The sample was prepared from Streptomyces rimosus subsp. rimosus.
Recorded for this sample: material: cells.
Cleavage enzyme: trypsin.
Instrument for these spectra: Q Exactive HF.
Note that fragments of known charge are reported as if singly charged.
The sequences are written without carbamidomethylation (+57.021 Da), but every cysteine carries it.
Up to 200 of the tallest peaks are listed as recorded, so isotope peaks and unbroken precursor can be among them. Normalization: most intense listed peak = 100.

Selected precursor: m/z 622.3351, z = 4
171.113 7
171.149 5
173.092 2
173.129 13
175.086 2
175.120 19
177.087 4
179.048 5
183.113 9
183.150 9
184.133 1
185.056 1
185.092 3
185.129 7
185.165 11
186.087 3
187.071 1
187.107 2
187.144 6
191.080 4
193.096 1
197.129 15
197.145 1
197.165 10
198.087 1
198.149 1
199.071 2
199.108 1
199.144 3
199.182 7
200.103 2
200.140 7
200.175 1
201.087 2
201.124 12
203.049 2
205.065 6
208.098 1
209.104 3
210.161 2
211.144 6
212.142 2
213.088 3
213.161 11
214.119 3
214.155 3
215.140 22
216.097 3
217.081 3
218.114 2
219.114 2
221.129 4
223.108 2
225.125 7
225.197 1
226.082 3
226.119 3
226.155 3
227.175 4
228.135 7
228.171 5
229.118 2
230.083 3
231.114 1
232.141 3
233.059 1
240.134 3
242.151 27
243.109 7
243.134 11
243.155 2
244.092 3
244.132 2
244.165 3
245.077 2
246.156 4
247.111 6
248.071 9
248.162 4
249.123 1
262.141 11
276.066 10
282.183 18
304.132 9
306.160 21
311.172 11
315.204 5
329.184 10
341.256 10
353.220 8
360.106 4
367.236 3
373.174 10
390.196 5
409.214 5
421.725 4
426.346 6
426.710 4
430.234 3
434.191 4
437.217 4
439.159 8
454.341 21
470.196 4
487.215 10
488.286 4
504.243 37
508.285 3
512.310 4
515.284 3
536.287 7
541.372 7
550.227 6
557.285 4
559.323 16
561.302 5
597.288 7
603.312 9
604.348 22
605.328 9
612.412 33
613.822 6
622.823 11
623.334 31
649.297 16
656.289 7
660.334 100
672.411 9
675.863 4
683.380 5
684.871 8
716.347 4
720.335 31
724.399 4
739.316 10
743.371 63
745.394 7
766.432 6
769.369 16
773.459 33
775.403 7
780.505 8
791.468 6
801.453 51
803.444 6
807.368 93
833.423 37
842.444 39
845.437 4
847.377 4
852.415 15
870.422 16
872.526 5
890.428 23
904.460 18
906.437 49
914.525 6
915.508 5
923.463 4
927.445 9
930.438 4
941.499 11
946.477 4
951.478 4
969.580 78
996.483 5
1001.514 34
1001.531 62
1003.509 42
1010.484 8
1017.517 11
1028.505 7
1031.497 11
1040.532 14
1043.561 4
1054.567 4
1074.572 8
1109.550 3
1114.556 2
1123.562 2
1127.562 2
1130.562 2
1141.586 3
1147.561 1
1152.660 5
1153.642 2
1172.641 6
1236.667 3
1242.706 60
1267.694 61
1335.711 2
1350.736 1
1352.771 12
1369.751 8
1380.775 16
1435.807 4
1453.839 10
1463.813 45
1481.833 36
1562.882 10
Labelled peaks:
* 262.14 = y2
* 390.20 = y3
* 504.24 = y4
* 603.31 = y5
* 660.33 = y6
* 807.37 = y7
* 906.44 = y8
* 228.17 = b2
* 341.26 = b3
* 454.34 = b4
* 541.37 = b5
* 612.41 = b6
* 780.51 = b8
* 512.31 = b10 2+
* 1152.66 = b11
* 1267.69 = b12
* 1380.78 = b13
* 1481.83 = b14
* 244.13 = y2-H2O
* 373.17 = y3-NH3
* 487.22 = y4-NH3
* 743.37 = y7-CH4SO
* 842.44 = y8-CH4SO
* 210.16 = b2-H2O
* 211.14 = b2-NH3
* 1463.81 = b14-H2O
* 1562.88 = b15-H2O
* 200.18 = a2
* 426.35 = a4
* 1453.84 = a14
* 240.13 = internal APA
* 304.13 = internal VM[Oxidation]G
* 360.11 = internal DED
* 656.29 = internal PAKDED
First choice: KVLISAPAKDEDITVVM[Oxidation]GVNQDK [almost certain, 99%]
Modified residues: oxidation on M17
Calculated mass: 2485.3098 Da
Precursor mass error: +0.6 ppm
Bond coverage: 18 of 22
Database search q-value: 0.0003
Organism: Streptomyces rimosus